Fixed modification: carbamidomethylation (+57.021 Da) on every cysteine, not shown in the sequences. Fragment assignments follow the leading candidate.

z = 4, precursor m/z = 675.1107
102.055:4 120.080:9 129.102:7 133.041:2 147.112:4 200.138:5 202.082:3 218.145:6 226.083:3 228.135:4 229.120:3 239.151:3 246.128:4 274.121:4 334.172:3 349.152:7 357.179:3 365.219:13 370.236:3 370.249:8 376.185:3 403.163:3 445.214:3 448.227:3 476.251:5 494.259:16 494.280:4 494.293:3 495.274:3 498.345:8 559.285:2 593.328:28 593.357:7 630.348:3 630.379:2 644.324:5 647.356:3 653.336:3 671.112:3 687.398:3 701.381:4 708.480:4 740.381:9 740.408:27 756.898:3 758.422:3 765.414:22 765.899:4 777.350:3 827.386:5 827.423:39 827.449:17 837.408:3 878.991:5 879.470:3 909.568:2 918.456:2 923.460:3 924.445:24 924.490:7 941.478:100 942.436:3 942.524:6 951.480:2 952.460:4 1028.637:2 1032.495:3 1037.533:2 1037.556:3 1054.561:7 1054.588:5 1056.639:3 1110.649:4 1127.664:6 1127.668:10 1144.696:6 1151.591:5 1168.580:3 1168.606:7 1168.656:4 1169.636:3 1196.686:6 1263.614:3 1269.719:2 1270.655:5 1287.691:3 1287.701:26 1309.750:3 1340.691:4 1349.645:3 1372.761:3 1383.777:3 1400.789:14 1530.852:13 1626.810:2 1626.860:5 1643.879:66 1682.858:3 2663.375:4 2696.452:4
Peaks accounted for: [(147.112, "y1 +K"), (365.219, "y3 +FA"), (494.259, "y4 +E"), (593.328, "y5 +V"), (740.408, "y6 +F"), (827.423, "y7 +S"), (941.478, "y8 +N"), (1054.561, "y9 +I"), (1168.606, "y10 +N"), (370.249, "b3 +KIQ"), (498.345, "b4 +K"), (708.480, "b6 +PI"), (909.568, "b8 +SN"), (1056.639, "b9 +F"), (1127.664, "b10 +A"), (1287.691, "b11 +C"), (1400.789, "b12 +L"), (765.414, "b13 2+ +E"), (1643.879, "b14 +N"), (878.991, "b15 2+ +I"), (653.336, "b17 3+ +NS"), (129.102, "y1-H2O"), (476.251, "y4-H2O"), (923.460, "y8-H2O"), (924.445, "y8-NH3"), (1037.533, "y9-NH3"), (1151.591, "y10-NH3"), (1110.649, "b10-NH3"), (1270.655, "b11-NH3"), (1383.777, "b12-NH3"), (756.898, "b13-NH3 2+"), (1626.810, "b14-NH3"), (1028.637, "a9"), (202.082, "SN internal"), (228.135, "NI internal"), (229.120, "VE internal"), (246.128, "CL-CO internal"), (274.121, "CL internal"), (349.152, "SNF internal"), (357.179, "LEN internal"), (102.055, "E immonium"), (120.080, "F immonium")]
Top hit: KIQKPISNFACLENINSFVEFAK
P(correct): 0.99
Modified residues: only the fixed ones | Formula: C123H193N31O35S | Theoretical neutral mass: 2696.3996 Da | Explained intensity: 65% | Order not shown by the fragments: K1-Q3, P5-I6, S7-N8, F21-A22

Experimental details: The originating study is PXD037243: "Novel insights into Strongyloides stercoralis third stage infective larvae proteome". The sample was prepared from Strongyloides stercoralis. Recorded for this sample: material: infective third-stage larvae (iL3); time: 3 days agar plate culture; extract: RapiGest SF in TEAB lysate, tryptic digest. enzyme=trypsin. Instrument | TripleTOF 5600.